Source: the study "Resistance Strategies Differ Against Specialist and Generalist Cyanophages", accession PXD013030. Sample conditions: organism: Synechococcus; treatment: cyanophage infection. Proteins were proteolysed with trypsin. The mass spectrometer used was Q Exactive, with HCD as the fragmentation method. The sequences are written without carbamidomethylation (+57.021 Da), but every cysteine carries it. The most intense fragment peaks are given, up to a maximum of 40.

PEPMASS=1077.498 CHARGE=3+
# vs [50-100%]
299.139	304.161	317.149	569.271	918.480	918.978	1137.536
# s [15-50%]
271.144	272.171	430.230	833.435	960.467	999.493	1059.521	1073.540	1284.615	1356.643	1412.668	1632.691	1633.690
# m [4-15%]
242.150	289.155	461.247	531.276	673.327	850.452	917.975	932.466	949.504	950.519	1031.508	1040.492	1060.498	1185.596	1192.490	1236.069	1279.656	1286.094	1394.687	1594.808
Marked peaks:
| m/z | ion |
|---|---|
| 1040.492 | y9 |
| 1137.536 | y10 +P |
| 569.271 | y10++ |
| 1284.615 | y11 +F |
| 1412.668 | y13 +GA |
| 1073.540 | y10-CH4SO |
Sequence: GM(+15.99)PTDQAATAFAAGQVDAVGAFPPYTGTAM(+15.99)QR
Confidence: 0.35